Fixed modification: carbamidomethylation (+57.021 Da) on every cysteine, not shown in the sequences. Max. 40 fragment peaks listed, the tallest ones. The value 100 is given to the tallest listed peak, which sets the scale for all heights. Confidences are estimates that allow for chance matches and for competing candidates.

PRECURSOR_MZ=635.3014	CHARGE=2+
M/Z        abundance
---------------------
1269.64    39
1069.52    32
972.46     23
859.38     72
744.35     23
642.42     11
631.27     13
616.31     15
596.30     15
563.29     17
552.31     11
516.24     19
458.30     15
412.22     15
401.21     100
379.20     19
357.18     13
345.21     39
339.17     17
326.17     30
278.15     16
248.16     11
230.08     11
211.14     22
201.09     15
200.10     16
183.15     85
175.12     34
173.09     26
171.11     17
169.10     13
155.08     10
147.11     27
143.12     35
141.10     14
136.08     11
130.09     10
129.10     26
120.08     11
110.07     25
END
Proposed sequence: AEPIDLDDPER - 0.99
PTMs: none | Theoretical neutral mass: 1268.5885 Da | Explained intensity: 40% | Backbone bonds with an ion: 8 of 10 | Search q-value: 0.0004
Identified fragments: 173.09 (a2), 175.12 (y1), 201.09 (b2), 326.17 (int(PID)), 401.21 (y3), 516.24 (y4), 631.27 (y5), 744.35 (y6), 859.38 (y7), 972.46 (y8), 1069.52 (y9)

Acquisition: The study's record names Spodoptera frugiperda and Trichoplusia ni. Protease: trypsin. Note that fragments of known charge are reported as if singly charged.